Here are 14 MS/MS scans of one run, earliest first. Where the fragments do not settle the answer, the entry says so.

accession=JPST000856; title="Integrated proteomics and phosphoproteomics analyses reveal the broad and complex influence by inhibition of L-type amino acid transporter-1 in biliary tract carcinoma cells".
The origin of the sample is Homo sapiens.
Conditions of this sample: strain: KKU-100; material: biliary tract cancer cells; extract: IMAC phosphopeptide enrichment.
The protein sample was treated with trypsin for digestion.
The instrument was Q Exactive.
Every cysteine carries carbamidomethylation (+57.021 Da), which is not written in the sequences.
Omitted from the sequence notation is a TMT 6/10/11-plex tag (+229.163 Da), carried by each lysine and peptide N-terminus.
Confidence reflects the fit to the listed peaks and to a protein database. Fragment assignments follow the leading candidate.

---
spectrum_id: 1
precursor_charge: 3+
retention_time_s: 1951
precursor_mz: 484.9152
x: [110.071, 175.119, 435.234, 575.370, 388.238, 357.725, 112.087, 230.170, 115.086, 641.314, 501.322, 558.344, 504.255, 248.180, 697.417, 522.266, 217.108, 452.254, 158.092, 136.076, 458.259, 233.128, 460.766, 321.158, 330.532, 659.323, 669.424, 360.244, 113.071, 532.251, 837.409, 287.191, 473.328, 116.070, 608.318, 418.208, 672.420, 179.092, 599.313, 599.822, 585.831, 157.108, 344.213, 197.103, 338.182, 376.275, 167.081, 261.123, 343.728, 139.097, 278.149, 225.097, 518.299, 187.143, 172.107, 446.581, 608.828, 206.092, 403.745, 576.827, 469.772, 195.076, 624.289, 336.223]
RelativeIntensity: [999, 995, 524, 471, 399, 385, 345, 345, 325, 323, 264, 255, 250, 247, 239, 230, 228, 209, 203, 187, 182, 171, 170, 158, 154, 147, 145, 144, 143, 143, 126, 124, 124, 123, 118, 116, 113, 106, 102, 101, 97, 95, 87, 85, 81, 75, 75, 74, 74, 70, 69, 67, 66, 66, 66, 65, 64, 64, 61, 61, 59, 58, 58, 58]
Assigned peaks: [(110.071, "imm. H"), (112.087, "imm. R-NH3"), (136.076, "imm. Y"), (157.108, "y1-H2O"), (158.092, "y1-NH3"), (175.119, "y1"), (230.170, "tag ion"), (233.128, "int. PY-CO"), (261.123, "int. PY"), (287.191, "b1"), (321.158, "y2-NH3"), (338.182, "y2"), (357.725, "b5²⁺"), (360.244, "a2"), (388.238, "b2"), (418.208, "y3-NH3"), (435.234, "y3"), (452.254, "parent-H3PO4³⁺"), (460.766, "b7-H3PO4²⁺"), (473.328, "a3"), (501.322, "b3"), (504.255, "y4-H3PO4"), (558.344, "b4"), (641.314, "y5-H3PO4"), (697.417, "b5-NH3")]
Candidate peptides:
  GTLGRHS(ph)PYR	99%
Modifications: phosphorylation on S7
Backbone bonds with an ion: 8 of 9
Protein's organism: Homo sapiens
Precursor neutral mass: 1451.724 Da
Order not fixed by the main ion series: H6-S7

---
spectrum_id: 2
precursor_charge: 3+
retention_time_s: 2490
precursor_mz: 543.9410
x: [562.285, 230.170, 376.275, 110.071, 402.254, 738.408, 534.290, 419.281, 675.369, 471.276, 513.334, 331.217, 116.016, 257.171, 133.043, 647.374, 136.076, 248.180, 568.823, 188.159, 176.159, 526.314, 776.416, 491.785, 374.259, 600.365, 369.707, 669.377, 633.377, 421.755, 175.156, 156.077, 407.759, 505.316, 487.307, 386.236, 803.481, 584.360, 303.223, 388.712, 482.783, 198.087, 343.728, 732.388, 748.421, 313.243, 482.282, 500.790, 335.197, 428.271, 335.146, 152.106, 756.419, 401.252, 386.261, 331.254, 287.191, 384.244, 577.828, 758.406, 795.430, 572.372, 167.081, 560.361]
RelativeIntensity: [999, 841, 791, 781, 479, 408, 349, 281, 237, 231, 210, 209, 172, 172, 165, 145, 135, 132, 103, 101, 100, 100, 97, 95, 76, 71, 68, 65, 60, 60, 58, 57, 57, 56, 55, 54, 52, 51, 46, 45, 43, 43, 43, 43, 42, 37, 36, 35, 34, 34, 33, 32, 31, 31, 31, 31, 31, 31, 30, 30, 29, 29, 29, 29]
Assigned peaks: [(110.071, "imm. H"), (133.043, "imm. C(cam)"), (230.170, "tag ion"), (257.171, "y2²⁺"), (303.223, "a1"), (331.217, "b1"), (335.197, "y4-H3PO4²⁺"), (374.259, "a2"), (376.275, "y1"), (384.244, "b2-H2O"), (402.254, "b2"), (513.334, "y2"), (534.290, "a3"), (562.285, "b3"), (600.365, "y3"), (647.374, "a4"), (675.369, "b4"), (748.421, "a5"), (756.419, "y5-H3PO4"), (758.406, "b5-H2O"), (776.416, "b5")]
Candidate peptides:
  TACLTSS(ph)SHK	90%
Modifications: phosphorylation on S7
Backbone bonds with an ion: 8 of 9
Protein's organism: Homo sapiens
Precursor neutral mass: 1628.801 Da
Order not fixed by the main ion series: S6-S7

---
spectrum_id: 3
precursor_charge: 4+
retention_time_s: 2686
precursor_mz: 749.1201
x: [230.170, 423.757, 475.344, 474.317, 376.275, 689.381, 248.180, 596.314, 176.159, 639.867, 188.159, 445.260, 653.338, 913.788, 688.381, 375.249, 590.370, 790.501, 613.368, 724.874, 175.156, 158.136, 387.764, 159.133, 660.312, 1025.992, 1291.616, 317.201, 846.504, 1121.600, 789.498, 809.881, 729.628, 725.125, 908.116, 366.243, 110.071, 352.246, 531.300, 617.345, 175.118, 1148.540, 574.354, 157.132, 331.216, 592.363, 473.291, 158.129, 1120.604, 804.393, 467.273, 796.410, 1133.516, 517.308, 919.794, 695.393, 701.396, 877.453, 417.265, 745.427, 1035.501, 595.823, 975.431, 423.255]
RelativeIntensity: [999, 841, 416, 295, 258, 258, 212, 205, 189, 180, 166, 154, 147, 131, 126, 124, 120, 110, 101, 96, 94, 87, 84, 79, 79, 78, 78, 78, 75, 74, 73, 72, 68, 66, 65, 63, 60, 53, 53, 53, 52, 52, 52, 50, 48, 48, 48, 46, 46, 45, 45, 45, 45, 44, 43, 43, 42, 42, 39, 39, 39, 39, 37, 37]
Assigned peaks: [(230.170, "tag ion"), (317.201, "b1"), (366.243, "b3²⁺"), (376.275, "y1"), (474.317, "y4²⁺"), (475.344, "y2"), (590.370, "y3"), (639.867, "y7²⁺"), (688.381, "y8-H2O²⁺"), (796.410, "y10-H3PO4²⁺"), (1025.992, "y14-H3PO4²⁺")]
Candidate peptides:
  SGKNSQEDS(ph)EDSEDKDVK	65%
  SGKNSQEDSEDS(ph)EDKDVK	15%
  SGKNS(ph)QEDSEDSEDKDVK	10%
Positional isomers that this scan does not fully resolve.
Protein's organism: Homo sapiens
Precursor neutral mass: 2992.451 Da

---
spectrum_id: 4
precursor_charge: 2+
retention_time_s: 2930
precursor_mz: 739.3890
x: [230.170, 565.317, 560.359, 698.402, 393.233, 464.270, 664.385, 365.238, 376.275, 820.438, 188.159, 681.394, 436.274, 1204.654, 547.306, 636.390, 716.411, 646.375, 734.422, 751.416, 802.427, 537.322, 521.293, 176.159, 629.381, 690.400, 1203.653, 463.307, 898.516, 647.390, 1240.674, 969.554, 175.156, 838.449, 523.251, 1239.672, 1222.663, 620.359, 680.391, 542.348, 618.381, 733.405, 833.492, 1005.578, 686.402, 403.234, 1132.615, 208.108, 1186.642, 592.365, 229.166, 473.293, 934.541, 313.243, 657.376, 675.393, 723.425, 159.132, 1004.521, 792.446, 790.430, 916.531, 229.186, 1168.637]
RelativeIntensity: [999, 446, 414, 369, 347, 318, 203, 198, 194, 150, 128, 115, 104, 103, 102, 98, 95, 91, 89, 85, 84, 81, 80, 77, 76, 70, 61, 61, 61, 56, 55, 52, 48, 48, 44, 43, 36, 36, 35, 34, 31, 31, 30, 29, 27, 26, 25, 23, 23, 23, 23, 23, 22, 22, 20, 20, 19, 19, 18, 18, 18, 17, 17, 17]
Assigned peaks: [(230.170, "tag ion"), (365.238, "a1"), (376.275, "y1"), (393.233, "b1"), (436.274, "a2"), (463.307, "y2"), (464.270, "b2"), (537.322, "a3"), (542.348, "y3-H2O"), (547.306, "b3-H2O"), (560.359, "y3"), (565.317, "b3"), (629.381, "y4-H3PO4"), (636.390, "a4"), (646.375, "b4-H2O"), (664.385, "b4"), (690.400, "parent-H3PO4²⁺"), (716.411, "y5-H3PO4"), (723.425, "a5"), (733.405, "b5-H2O"), (751.416, "b5"), (820.438, "b6-H3PO4"), (916.531, "y7-H3PO4"), (1004.521, "b8-H3PO4")]
Candidate peptides:
  YATVSS(ph)PSK	90%
  YATVS(ph)SPSK	5%
Positional isomers that this scan does not fully resolve.
Modifications: phosphorylation on S6
Backbone bonds with an ion: 8 of 8
Protein's organism: Homo sapiens
Precursor neutral mass: 1476.763 Da
Order not fixed by the main ion series: none

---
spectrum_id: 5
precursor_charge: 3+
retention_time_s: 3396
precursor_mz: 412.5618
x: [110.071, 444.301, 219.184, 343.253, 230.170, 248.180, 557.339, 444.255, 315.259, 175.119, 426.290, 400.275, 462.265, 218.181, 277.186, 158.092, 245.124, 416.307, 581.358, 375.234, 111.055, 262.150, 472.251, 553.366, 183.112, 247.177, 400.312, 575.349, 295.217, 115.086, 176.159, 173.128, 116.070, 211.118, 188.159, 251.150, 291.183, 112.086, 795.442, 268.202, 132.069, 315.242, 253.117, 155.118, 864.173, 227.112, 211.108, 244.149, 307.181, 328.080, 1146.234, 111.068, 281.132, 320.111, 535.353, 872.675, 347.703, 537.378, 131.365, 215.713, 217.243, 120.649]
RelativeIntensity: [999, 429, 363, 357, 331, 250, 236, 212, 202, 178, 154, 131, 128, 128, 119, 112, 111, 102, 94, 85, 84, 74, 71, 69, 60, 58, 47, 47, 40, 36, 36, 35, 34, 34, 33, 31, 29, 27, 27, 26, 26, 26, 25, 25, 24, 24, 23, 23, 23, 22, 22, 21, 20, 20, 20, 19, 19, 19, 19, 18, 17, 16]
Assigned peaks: [(110.071, "imm. H"), (112.086, "imm. R-NH3"), (158.092, "y1-NH3"), (175.119, "y1"), (230.170, "tag ion"), (245.124, "y2-NH3"), (251.150, "int. HL"), (262.150, "y2"), (291.183, "b3²⁺"), (315.259, "a1"), (343.253, "b1"), (347.703, "y6-H3PO4²⁺"), (375.234, "y3"), (416.307, "a2"), (426.290, "b2-H2O"), (444.255, "y4-H3PO4"), (444.301, "b2"), (553.366, "a3"), (557.339, "y5-H3PO4"), (581.358, "b3"), (795.442, "y7-H3PO4")]
Candidate peptides:
  LTHLS(ph)LSR	99%
Modifications: phosphorylation on S5
Backbone bonds with an ion: 6 of 7
Protein's organism: Homo sapiens
Precursor neutral mass: 1234.664 Da
Order not fixed by the main ion series: L4-S5

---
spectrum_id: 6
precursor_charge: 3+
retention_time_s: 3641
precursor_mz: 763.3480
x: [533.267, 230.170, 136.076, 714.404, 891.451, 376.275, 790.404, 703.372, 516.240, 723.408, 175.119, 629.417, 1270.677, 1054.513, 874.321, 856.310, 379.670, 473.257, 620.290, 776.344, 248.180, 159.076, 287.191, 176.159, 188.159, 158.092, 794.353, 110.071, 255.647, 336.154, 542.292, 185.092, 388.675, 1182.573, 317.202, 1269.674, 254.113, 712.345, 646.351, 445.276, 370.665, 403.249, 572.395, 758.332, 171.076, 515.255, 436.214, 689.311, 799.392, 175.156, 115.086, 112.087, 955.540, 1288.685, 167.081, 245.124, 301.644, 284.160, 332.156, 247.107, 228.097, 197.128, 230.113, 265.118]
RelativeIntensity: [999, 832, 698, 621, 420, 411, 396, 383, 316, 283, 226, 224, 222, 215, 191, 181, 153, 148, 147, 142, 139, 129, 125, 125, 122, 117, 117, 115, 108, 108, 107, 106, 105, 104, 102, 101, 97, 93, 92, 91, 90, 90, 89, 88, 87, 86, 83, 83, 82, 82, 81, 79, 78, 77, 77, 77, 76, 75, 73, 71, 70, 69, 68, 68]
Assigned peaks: [(112.087, "imm. R-NH3"), (136.076, "imm. Y"), (158.092, "y1-NH3"), (159.076, "int. TG"), (167.081, "int. PS-H2O"), (175.119, "y1"), (185.092, "int. PS"), (230.113, "int. TGA"), (230.170, "tag ion"), (245.124, "y2-NH3"), (247.107, "int. YT-H2O"), (265.118, "int. YT"), (317.202, "b1"), (332.156, "y3-NH3"), (336.154, "int. AYT"), (436.214, "y4"), (473.257, "b3-H3PO4"), (515.255, "y5-H2O"), (516.240, "y5-NH3"), (533.267, "y5"), (620.290, "b4-H3PO4"), (646.351, "y6"), (703.372, "y7"), (790.404, "y8"), (794.353, "b6-H3PO4"), (874.321, "b6-H2O"), (891.451, "y9"), (1054.513, "y10"), (1182.573, "y12")]
Candidate peptides:
  SSS(ph)M(ox)SSLTGAYTSGIPSSSR	40%
  SS(ph)SM(ox)SSLTGAYTSGIPSSSR	35%
  SSSM(ox)S(ph)SLTGAYTSGIPSSSR	10%
  SSSM(ox)SS(ph)LTGAYTSGIPSSSR	5%
Positional isomers that this scan does not fully resolve.
Protein's organism: Homo sapiens
Precursor neutral mass: 2287.022 Da

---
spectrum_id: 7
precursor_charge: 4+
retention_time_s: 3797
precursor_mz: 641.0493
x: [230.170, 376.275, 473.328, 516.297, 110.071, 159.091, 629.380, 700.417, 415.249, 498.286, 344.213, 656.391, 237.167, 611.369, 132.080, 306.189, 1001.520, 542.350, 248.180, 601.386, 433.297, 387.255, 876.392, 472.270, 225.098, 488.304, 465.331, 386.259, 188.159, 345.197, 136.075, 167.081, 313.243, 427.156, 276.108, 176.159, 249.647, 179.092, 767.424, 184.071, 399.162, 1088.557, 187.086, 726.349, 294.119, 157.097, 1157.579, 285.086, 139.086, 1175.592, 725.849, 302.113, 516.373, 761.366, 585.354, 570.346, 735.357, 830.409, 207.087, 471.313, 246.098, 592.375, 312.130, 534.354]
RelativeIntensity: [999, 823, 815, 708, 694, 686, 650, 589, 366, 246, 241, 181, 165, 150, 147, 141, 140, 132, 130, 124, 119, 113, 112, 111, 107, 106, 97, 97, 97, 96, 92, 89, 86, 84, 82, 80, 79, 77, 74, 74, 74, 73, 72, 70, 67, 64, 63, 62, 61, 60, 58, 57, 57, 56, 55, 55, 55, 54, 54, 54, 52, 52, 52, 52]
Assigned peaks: [(110.071, "imm. H"), (159.091, "imm. W"), (207.087, "int. SH-H2O"), (225.098, "int. SH"), (230.170, "tag ion"), (237.167, "y2²⁺"), (294.119, "int. SSH-H2O"), (302.113, "int. WD"), (312.130, "int. SSH"), (344.213, "b1"), (376.275, "y1"), (387.255, "a2"), (399.162, "int. SSHS"), (415.249, "b2"), (427.156, "int. DSSH"), (473.328, "y2"), (488.304, "a3"), (498.286, "b3-H2O"), (516.297, "b3"), (542.350, "y3-H3PO4"), (601.386, "a4"), (611.369, "b4-H2O"), (629.380, "b4"), (656.391, "y4-H3PO4"), (700.417, "b5"), (1001.520, "b7"), (1088.557, "b8"), (1157.579, "b9-H2O"), (1175.592, "b9")]
Candidate peptides:
  NATLAWDSSHSS(ph)IQNS(ph)PK	45%
  NATLAWDSSHS(ph)SIQNS(ph)PK	45%
  NATLAWDSS(ph)HSSIQNS(ph)PK	5%
Positional isomers that this scan does not fully resolve.
Protein's organism: Homo sapiens
Precursor neutral mass: 2560.168 Da

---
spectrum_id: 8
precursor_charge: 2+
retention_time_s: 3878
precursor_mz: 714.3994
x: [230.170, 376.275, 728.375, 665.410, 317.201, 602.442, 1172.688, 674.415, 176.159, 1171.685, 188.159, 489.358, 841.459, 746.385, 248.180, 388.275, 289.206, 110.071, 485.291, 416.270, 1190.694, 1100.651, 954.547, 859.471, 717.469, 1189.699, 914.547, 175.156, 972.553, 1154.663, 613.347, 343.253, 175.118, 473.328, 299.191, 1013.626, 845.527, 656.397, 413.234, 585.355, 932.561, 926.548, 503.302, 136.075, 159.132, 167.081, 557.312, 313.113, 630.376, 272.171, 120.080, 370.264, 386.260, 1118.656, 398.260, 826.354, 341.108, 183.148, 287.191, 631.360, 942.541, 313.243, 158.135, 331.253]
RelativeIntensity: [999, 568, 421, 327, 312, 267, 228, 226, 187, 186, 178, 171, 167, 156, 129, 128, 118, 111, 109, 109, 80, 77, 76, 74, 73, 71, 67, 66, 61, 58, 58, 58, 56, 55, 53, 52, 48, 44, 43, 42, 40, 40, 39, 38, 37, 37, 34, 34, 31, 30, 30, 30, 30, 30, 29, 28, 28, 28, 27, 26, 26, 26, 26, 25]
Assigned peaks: [(230.170, "tag ion"), (289.206, "a1"), (317.201, "b1"), (376.275, "y1"), (388.275, "a2"), (398.260, "b2-H2O"), (416.270, "b2"), (485.291, "b3-H3PO4"), (489.358, "y2"), (602.442, "y3"), (613.347, "b4-H3PO4"), (665.410, "parent-H3PO4²⁺"), (717.469, "y4"), (728.375, "b5-H3PO4"), (826.354, "b5"), (841.459, "b6-H3PO4"), (845.527, "y5"), (914.547, "y6-H3PO4"), (954.547, "b7-H3PO4")]
Candidate peptides:
  SVS(ph)QDLIK	99%
Modifications: phosphorylation on S3
Backbone bonds with an ion: 7 of 7
Protein's organism: Homo sapiens
Precursor neutral mass: 1426.784 Da
Order not fixed by the main ion series: none

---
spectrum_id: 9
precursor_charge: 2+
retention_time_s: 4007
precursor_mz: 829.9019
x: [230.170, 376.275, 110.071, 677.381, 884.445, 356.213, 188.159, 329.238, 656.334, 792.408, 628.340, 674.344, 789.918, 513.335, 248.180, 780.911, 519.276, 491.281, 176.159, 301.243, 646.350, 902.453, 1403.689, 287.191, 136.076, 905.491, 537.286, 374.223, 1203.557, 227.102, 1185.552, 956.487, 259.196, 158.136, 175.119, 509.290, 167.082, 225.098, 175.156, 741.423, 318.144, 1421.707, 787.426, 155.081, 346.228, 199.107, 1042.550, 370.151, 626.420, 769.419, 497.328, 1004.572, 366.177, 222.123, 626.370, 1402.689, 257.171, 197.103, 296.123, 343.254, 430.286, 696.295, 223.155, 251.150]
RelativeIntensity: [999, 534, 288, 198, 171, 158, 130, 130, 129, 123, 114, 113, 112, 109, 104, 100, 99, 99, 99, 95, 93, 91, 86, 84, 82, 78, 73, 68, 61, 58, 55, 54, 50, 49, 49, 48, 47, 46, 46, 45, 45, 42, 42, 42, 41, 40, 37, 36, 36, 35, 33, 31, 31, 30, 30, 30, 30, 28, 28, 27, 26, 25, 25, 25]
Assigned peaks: [(110.071, "imm. H"), (136.076, "imm. Y"), (230.170, "tag ion"), (259.196, "a1"), (287.191, "b1"), (356.213, "b2-H3PO4"), (366.177, "int. HLD"), (376.275, "y1"), (519.276, "b3-H3PO4"), (656.334, "b4-H3PO4"), (677.381, "y3"), (769.419, "b5-H3PO4"), (780.911, "parent-H3PO4²⁺"), (792.408, "y4"), (884.445, "b6-H3PO4"), (905.491, "y5"), (1042.550, "y6"), (1185.552, "b8-H3PO4")]
Candidate peptides:
  GS(ph)YHLDWDK	99%
Modifications: phosphorylation on S2
Backbone bonds with an ion: 6 of 8
Protein's organism: Homo sapiens
Precursor neutral mass: 1657.789 Da
Order not fixed by the main ion series: S2-Y3, W7-D8

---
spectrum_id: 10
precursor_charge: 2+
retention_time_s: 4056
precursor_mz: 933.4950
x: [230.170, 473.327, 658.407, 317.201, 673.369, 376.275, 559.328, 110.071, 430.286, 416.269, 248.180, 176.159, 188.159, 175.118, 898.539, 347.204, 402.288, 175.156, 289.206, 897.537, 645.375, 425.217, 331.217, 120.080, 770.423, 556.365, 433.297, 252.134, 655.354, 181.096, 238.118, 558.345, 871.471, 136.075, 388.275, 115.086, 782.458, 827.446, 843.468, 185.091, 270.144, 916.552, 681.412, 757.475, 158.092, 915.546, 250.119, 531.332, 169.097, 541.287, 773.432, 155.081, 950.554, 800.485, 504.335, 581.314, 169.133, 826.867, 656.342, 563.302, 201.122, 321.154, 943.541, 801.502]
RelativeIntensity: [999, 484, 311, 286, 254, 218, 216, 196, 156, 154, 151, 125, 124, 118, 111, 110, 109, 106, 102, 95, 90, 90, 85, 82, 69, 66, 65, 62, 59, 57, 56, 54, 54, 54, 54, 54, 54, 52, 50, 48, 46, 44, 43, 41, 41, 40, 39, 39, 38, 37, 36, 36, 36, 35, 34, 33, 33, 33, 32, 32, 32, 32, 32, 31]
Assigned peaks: [(120.080, "imm. F"), (230.170, "tag ion"), (289.206, "a1"), (317.201, "b1"), (376.275, "y1"), (402.288, "a2"), (430.286, "b2"), (473.327, "y2"), (531.332, "a3"), (556.365, "y3-H3PO4"), (559.328, "b3"), (645.375, "a4"), (655.354, "b4-H2O"), (656.342, "b4-NH3"), (673.369, "b4"), (770.423, "b5"), (800.485, "y5-H3PO4"), (871.471, "b6"), (897.537, "y6-H3PO4")]
Candidate peptides:
  SLENPTPPFT(ph)PK	98%
Modifications: phosphorylation on T10
Backbone bonds with an ion: 8 of 11
Protein's organism: Homo sapiens
Precursor neutral mass: 1864.975 Da
Order not fixed by the main ion series: P7-T10

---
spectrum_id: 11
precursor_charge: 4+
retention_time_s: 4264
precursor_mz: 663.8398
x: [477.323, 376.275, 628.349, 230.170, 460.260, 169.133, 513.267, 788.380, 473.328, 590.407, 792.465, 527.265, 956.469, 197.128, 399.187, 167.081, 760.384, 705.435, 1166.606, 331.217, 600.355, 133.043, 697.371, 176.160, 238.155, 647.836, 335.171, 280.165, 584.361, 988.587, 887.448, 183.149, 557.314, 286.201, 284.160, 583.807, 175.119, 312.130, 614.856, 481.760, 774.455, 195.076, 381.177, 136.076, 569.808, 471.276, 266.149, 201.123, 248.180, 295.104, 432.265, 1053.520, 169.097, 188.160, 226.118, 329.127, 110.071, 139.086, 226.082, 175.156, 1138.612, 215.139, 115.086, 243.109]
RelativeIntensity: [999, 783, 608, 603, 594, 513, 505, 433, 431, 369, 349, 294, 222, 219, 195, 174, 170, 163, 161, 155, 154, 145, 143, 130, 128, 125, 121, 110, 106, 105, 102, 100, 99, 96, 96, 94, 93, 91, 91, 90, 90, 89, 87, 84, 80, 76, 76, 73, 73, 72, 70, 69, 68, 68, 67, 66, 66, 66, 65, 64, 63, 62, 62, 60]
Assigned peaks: [(133.043, "imm. C(cam)"), (169.097, "int. PA"), (169.133, "int. PV-CO"), (197.128, "int. PV"), (215.139, "int. LT"), (230.170, "tag ion"), (243.109, "int. QN"), (266.149, "int. PVS-H2O"), (284.160, "int. PVS"), (329.127, "int. PAC"), (331.217, "b1"), (376.275, "y1"), (399.187, "int. PVSD"), (432.265, "a2"), (460.260, "b2"), (477.323, "y2"), (557.314, "b3"), (590.407, "y3"), (600.355, "a4"), (628.349, "b4"), (705.435, "y4"), (760.384, "a5"), (774.455, "y5-H2O"), (788.380, "b5"), (792.465, "y5"), (887.448, "b6"), (956.469, "b7-H3PO4"), (988.587, "y7"), (1053.520, "b8-H3PO4"), (1166.606, "b9-H3PO4")]
Candidate peptides:
  TEPACVS(ph)PIQNSAPVSDLTK	99%
Modifications: phosphorylation on S7
Backbone bonds with an ion: 12 of 19
Protein's organism: Homo sapiens
Precursor neutral mass: 2651.330 Da
Order not fixed by the main ion series: S7-A13, P14-V15

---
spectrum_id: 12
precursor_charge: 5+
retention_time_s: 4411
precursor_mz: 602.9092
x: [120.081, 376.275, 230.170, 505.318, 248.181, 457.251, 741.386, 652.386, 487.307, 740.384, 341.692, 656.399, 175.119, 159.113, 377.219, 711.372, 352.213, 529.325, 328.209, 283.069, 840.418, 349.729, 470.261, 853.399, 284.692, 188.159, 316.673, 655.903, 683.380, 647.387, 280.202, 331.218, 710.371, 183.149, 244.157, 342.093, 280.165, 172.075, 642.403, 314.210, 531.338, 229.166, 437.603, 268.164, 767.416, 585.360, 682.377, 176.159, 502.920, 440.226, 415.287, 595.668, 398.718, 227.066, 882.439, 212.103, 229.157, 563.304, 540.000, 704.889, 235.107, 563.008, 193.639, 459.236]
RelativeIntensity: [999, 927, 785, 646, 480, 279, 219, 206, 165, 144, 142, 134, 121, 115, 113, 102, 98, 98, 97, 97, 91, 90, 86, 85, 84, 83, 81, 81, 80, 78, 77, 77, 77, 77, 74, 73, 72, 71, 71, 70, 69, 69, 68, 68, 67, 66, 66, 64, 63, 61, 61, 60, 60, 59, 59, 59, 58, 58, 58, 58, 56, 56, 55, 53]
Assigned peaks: [(120.081, "imm. F"), (193.639, "b1²⁺"), (230.170, "tag ion"), (244.157, "y2-H2O²⁺"), (284.692, "b3-H3PO4²⁺"), (328.209, "b4-H3PO4²⁺"), (376.275, "y1"), (487.307, "y2-H2O"), (502.920, "b9³⁺"), (505.318, "y2"), (652.386, "y3"), (704.889, "b9-H3PO4²⁺"), (710.371, "b15³⁺"), (767.416, "y4"), (882.439, "y5")]
Candidate peptides:
  RLS(ph)SAS(ph)TGKPPLSVEDDFEK	35%
  RLS(ph)SAST(ph)GKPPLSVEDDFEK	30%
  RLSS(ph)AS(ph)TGKPPLSVEDDFEK	10%
  RLS(ph)S(ph)ASTGKPPLSVEDDFEK	5%
Positional isomers that this scan does not fully resolve.
Precursor neutral mass: 3009.510 Da

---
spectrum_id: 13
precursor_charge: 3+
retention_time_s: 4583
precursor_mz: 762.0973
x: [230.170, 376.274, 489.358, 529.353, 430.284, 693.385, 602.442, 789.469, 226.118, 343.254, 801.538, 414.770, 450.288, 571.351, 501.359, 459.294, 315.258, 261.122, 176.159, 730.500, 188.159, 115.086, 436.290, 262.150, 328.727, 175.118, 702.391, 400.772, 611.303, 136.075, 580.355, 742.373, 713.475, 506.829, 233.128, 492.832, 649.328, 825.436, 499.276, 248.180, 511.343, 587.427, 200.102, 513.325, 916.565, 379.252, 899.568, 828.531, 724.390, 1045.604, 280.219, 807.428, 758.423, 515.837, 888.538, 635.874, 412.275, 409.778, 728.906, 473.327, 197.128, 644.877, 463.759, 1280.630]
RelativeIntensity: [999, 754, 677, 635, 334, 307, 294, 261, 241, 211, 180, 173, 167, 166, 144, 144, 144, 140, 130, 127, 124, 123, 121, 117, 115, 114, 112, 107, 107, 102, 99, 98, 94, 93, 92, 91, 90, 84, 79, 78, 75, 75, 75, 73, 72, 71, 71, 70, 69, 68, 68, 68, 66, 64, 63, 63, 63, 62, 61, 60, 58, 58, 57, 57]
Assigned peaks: [(230.170, "tag ion"), (328.727, "b2-H3PO4²⁺"), (376.274, "y1"), (379.252, "b3-H3PO4²⁺"), (414.770, "b4-H3PO4²⁺"), (450.288, "b5-H3PO4²⁺"), (463.759, "b4²⁺"), (489.358, "y2"), (499.276, "b5²⁺"), (506.829, "b6-H3PO4²⁺"), (571.351, "b7-H3PO4²⁺"), (587.427, "b1"), (602.442, "y3"), (635.874, "b8-H3PO4²⁺"), (693.385, "b9-H3PO4²⁺"), (713.475, "y4-NH3"), (728.906, "b10-H3PO4²⁺"), (730.500, "y4"), (742.373, "b9²⁺"), (801.538, "y5"), (828.531, "b4-H3PO4"), (899.568, "b5-H3PO4"), (916.565, "y6"), (1045.604, "y7")]
Candidate peptides:
  KS(ph)TAALEEDAQILK	90%
  KST(ph)AALEEDAQILK	10%
Positional isomers that this scan does not fully resolve.
Modifications: phosphorylation on S2
Backbone bonds with an ion: 10 of 13
Precursor neutral mass: 2283.270 Da
Order not fixed by the main ion series: S2-A4, L6-E7

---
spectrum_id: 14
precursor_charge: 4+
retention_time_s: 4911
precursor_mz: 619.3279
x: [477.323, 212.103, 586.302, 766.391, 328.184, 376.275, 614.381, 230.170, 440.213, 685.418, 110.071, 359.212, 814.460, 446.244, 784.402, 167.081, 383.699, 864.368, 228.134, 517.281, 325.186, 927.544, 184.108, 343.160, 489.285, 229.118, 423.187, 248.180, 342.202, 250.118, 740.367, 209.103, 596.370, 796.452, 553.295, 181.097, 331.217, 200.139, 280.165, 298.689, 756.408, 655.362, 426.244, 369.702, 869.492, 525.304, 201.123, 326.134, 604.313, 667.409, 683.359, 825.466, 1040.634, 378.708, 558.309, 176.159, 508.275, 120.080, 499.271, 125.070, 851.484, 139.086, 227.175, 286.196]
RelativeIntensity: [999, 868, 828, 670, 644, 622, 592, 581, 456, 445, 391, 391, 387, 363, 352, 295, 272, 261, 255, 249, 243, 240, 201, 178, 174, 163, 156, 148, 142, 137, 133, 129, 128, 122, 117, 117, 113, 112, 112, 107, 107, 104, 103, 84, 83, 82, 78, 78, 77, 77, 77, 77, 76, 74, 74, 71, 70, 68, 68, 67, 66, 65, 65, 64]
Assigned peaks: [(110.071, "imm. H"), (184.108, "int. PN-CO"), (200.139, "int. NL-CO"), (201.123, "int. LD-CO"), (209.103, "int. AH"), (212.103, "int. PN"), (227.175, "int. LL"), (228.134, "int. NL"), (229.118, "int. LD"), (230.170, "tag ion"), (298.689, "y3-H2O²⁺"), (325.186, "int. IPN"), (331.217, "a1"), (342.202, "int. LDL"), (343.160, "int. NLD"), (359.212, "b1"), (376.275, "y1"), (440.213, "int. PNLD"), (446.244, "b2"), (477.323, "y2"), (489.285, "a3"), (499.271, "b3-H2O"), (517.281, "b3"), (553.295, "int. PNLDL"), (586.302, "b4-H3PO4"), (596.370, "y3-H2O"), (614.381, "y3"), (667.409, "y4-H2O"), (683.359, "b5-H3PO4"), (685.418, "y4"), (784.402, "b6-H3PO4"), (796.452, "y5-H2O"), (814.460, "y5"), (864.368, "b6-H2O"), (927.544, "y6"), (1040.634, "y7")]
Candidate peptides:
  ESAS(ph)PTIPNLDLLEAHTK	95%
  ESASPT(ph)IPNLDLLEAHTK	5%
Positional isomers that this scan does not fully resolve.
Modifications: phosphorylation on S4
Backbone bonds with an ion: 10 of 17
Protein's organism: Homo sapiens
Precursor neutral mass: 2473.282 Da
Order not fixed by the main ion series: S4-D11